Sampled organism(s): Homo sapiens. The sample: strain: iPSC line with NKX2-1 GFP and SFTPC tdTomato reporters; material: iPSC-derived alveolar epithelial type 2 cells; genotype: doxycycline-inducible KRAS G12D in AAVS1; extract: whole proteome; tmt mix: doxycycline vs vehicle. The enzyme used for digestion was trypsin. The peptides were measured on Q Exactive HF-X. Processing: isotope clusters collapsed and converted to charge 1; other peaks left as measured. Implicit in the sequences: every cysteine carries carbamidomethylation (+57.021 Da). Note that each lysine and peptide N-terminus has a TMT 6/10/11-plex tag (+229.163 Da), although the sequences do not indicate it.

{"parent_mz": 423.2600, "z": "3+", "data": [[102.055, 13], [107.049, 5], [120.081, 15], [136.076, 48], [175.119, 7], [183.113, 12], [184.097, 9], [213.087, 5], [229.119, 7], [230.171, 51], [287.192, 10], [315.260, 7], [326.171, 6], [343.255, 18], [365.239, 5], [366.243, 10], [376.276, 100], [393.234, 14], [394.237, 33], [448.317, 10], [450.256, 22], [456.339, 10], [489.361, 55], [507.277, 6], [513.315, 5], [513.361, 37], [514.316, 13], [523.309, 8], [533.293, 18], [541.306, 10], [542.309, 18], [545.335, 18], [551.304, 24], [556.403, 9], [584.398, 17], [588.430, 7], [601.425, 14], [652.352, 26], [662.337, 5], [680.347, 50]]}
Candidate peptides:
#1 GYTEVLK, probability 99%
Monoisotopic mass: 1266.7589 Da | Share of listed intensity explained: 58% | Backbone bonds with an ion: 6 of 6 | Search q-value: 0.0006 | From protein: Protein phosphatase 1 regulatory subunit 12A (PPP1R12A, O14974) | Residues the ladder does not order: none
Assigned peaks: 102.06: immonium E, 136.08: immonium Y, 229.12: internal EV, 230.17: whole tag, 287.19: b1+, 376.28: y1+, 450.26: b2+, 489.36: y2+, 523.31: a3+, 533.29: b3-H2O+, 551.30: b3+, 588.43: y3+, 652.35: a4+, 662.34: b4-H2O+, 680.35: b4+